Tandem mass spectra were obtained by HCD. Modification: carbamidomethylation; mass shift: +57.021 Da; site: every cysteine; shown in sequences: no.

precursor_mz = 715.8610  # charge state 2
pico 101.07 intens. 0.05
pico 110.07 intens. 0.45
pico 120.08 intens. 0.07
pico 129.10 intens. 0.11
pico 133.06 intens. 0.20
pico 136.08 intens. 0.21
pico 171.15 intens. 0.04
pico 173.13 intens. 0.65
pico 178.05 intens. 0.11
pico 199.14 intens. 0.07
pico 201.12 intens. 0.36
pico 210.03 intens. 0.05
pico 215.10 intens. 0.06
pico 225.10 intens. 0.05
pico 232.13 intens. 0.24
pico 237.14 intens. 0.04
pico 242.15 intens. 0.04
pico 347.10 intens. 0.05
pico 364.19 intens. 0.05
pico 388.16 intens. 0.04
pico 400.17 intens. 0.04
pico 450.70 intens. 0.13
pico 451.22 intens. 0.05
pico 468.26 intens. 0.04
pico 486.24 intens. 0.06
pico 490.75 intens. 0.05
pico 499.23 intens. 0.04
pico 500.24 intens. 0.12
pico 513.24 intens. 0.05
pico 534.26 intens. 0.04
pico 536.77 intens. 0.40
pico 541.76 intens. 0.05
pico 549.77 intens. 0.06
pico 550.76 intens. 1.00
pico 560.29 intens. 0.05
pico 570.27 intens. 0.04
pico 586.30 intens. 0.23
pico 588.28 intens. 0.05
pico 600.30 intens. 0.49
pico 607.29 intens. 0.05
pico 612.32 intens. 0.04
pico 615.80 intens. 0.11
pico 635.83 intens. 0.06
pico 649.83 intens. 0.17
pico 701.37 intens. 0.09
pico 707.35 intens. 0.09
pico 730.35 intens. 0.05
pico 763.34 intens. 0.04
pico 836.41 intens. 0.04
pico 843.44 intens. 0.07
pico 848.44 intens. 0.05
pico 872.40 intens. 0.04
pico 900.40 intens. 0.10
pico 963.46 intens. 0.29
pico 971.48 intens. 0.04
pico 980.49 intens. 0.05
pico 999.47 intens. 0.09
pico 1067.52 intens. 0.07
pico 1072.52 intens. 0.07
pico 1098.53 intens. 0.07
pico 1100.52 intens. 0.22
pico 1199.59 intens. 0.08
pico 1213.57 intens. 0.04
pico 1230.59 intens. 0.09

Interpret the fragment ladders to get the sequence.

The precursor has m/z 715.8610 and charge 2+, which gives a neutral mass of 1429.707 Da.

y series, C-terminal residue first, counted from water plus a proton (19.018):
y1 133.06: +114.04 = N
y2 232.13: +99.07 = V
y4 468.26: +236.13 = a gap (could be H + V, in either order)
y6 730.35: +262.09 = a gap (could be D + F, or M + M, in either order)
y7 843.44: +113.09 = L/I
y8 980.49: +137.05 = H
y9 1067.52: +87.03 = S
y10 1230.59: +163.07 = Y
The whole peptide (MH+) lies 200.12 above the last y ion, matching a gap (could be L/I + S, or T + V, in either order)

b series from the N-terminal end, starting value H+ (1.007):
b2 201.12: +200.11 = a gap (could be L/I + S, or T + V, in either order)
b3 364.19: +163.07 = Y
b4 451.22: +87.03 = S
b5 588.28: +137.06 = H
b6 701.37: +113.09 = L/I
b7 848.44: +147.07 = F
b8 963.46: +115.02 = D
b9 1100.52: +137.06 = H
b10 1199.59: +99.07 = V
Gap between the last b ion and the whole peptide (MH+, less water): 213.11 = a gap (could be G + R, or N + V, in either order)

Combined: {200.11}YSHLFDHVVN. These steps give only the mass of each gap. Each L may be isoleucine.

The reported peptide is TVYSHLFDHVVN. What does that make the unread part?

200.11 = TV (calculated 200.116)
Peptide mass: 1429.699 Da (calculated).

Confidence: very strong, 99%
Annotated peaks:
110.07 → immonium H
120.08 → immonium F
133.06 → y1
136.08 → immonium Y
171.15 → int. VV-CO
173.13 → a2
199.14 → int. VV
201.12 → b2
215.10 → y2-NH3
225.10 → int. SH
232.13 → y2
237.14 → int. HV
364.19 → b3
388.16 → int. YSH
400.17 → int. FDH
451.22 → b4
468.26 → y4
490.75 → y8 2+
499.23 → int. FDHV
513.24 → int. HLFD
534.26 → y9 2+
541.76 → b9-H2O 2+
550.76 → b9 2+
560.29 → a5
570.27 → b5-H2O
588.28 → b5
600.30 → b10 2+
607.29 → y10-NH3 2+
615.80 → y10 2+
649.83 → b11 2+
701.37 → b6
707.35 → precursor-NH3 2+
730.35 → y6
843.44 → y7
848.44 → b7
963.46 → b8
980.49 → y8
1067.52 → y9
1072.52 → a9
1100.52 → b9
1199.59 → b10
1213.57 → y10-NH3
1230.59 → y10